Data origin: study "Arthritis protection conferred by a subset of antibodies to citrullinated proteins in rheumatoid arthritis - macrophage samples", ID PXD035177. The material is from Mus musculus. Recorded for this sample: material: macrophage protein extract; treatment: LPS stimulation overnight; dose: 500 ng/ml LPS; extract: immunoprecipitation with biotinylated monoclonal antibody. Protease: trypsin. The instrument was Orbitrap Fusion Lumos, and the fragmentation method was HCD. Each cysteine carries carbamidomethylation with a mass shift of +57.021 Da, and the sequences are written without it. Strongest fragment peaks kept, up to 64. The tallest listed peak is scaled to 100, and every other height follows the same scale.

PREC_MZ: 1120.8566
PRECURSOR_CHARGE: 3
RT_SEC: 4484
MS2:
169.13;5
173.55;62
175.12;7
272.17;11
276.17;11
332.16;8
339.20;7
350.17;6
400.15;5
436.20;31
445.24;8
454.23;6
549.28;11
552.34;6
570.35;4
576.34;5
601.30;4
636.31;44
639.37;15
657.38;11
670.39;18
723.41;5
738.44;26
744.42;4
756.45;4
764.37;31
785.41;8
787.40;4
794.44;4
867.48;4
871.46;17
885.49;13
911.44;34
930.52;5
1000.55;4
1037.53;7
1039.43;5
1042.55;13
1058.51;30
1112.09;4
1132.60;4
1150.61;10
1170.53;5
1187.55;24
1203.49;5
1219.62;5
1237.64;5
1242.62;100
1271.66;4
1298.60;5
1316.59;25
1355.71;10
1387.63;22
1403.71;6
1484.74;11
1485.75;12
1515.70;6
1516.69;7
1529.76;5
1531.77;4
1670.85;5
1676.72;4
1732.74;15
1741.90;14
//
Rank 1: VYSLLFADQLSYEVGCQAEEFFQSLCTR
Estimated confidence: secure
Other possibilities: none in contention
Modifications: only the fixed ones
Explained intensity: 45%
Cleavages seen: 21 of 27
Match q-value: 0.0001
From protein: E3 ubiquitin-protein ligase RNF213 (Rnf213, E9Q555)
Observed mass: 3359.548 Da
Order taken from the database: V1-S3, D8-Q9, Y12-E13, G15-C16
What each peak is:
| m/z | ion |
|---|---|
| 175.12 | y1+ |
| 276.17 | y2+ |
| 436.20 | y3+ |
| 549.28 | y4+ |
| 636.31 | y5+ |
| 764.37 | y6+ |
| 911.44 | y7+ |
| 1058.51 | y8+ |
| 1187.55 | y9+ |
| 1316.59 | y10+ |
| 1387.63 | y11+ |
| 1515.70 | y12+ |
| 1732.74 | y14+ |
| 350.17 | b3+ |
| 576.34 | b5+ |
| 723.41 | b6+ |
| 794.44 | b7+ |
| 1037.53 | b9+ |
| 1150.61 | b10+ |
| 1237.64 | b11+ |
| 1529.76 | b13+ |
| 1170.53 | y9-NH3+ |
| 332.16 | b3-H2O+ |
| 445.24 | b4-H2O+ |
| 1132.60 | b10-H2O+ |
| 1516.69 | y12+ M+1 |